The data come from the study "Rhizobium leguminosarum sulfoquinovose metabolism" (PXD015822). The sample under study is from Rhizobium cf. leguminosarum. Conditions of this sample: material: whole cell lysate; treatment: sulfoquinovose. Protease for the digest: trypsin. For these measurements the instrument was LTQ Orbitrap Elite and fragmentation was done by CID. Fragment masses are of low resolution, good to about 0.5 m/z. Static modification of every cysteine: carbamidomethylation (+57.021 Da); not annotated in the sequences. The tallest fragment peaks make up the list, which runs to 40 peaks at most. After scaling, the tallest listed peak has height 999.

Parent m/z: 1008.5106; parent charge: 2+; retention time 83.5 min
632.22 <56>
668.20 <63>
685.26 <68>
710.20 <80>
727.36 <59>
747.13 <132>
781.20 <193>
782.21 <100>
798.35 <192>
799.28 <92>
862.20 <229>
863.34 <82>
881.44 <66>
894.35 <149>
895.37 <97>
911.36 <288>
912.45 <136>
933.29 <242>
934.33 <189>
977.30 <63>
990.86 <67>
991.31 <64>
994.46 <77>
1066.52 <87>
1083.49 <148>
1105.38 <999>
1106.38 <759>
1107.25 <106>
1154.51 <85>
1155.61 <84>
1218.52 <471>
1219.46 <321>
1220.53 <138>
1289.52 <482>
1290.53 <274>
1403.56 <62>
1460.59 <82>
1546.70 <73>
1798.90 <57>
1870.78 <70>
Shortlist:
1) ILNESGLAITAADDLDDAAK	confident
Formula: C85H142N22O34; Intensity explained: 84%; Cleavages seen: 9 of 19; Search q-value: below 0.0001; Residues whose order the peaks leave open: I1-E4, S5-L7, T10-A11, L15-A18, A19-K20
Marked peaks:
632.22  y6
747.13  y7
862.20  y8
933.29  y9
1105.38  y11
1218.52  y12
1289.52  y13
1546.70  y16
727.36  b7
798.35  b8
911.36  b9
1083.49  b11
1154.51  b12
1798.90  b18
710.20  b7-NH3
781.20  b8-NH3
894.35  b9-NH3
994.46  b10-H2O
1066.52  b11-NH3
782.21  b8-NH3 isotope
799.28  b8 isotope
863.34  y8 isotope
895.37  b9-NH3 isotope
912.45  b9 isotope
1106.38  y11 isotope
1219.46  y12 isotope
1290.53  y13 isotope